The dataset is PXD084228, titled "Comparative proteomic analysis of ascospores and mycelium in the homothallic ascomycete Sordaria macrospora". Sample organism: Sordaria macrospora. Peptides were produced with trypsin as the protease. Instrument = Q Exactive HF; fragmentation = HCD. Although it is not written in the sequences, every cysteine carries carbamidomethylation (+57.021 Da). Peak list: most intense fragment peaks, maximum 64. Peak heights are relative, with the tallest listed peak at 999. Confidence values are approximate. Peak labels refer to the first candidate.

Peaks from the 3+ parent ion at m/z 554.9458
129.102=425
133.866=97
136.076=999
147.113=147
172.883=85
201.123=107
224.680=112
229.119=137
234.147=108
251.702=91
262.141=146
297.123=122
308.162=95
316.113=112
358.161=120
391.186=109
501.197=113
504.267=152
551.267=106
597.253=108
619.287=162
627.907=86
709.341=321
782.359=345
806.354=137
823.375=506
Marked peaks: {"147.113": "y1 +K", "234.147": "y2 +S", "551.267": "y5 +TDT", "709.341": "y7 +GT", "823.375": "y8 +N", "229.119": "b2 +ID", "358.161": "b3 +E", "129.102": "y1-18", "806.354": "y8-17", "597.253": "b6-17", "201.123": "a2", "316.113": "int. DEA"}
Top hit: IDEANAIINGTTDTSK - 90%
Mods: none
Precursor error: +2.9 ppm
Matched intensity: 46%
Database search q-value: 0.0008
Protein's organism: Sordaria macrospora
Residues whose order the peaks leave open: I1-D2, A4-I8, G10-T11, T12-T14